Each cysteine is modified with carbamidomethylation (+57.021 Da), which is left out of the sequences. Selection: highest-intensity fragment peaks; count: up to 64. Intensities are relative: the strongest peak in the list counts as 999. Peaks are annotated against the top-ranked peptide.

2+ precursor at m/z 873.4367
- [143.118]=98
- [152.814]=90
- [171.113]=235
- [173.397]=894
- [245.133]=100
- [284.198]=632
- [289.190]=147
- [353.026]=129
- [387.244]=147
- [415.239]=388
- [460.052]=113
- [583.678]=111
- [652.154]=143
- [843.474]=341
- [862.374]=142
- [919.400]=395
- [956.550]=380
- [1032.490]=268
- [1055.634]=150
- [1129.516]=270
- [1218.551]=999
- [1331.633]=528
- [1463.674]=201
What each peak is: 289.190 [y3 +KAA], 862.374 [y8], 919.400 [y9 +G], 1032.490 [y10 +I], 1218.551 [y12 +GE], 1331.633 [y13 +I], 171.113 [b2 +AV], 284.198 [b3 +L], 415.239 [b4 +M], 143.118 [a2], 387.244 [a4], 245.133 [int(LM)]
Top candidate: AVLMIGEIGGEEEEKAA - 0.99
PTMs: none; Elemental formula: C74H124N18O28S; Mass error: +2.0 ppm; Bond coverage: 8 of 16; Species: Ferrimicrobium acidiphilum; Observed mass: 1744.859 Da

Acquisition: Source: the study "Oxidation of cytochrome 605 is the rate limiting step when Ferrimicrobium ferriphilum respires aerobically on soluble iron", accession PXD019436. Sample organism: Ferrimicrobium acidiphilum DSM 19497. Recorded for this sample: run type: fraction series; strain: DSM 19497; material: cells; fraction: basic reverse phase fraction 07. Peptides were produced with trypsin as the protease. Peptides were fragmented with HCD and the spectra were recorded on Orbitrap Fusion.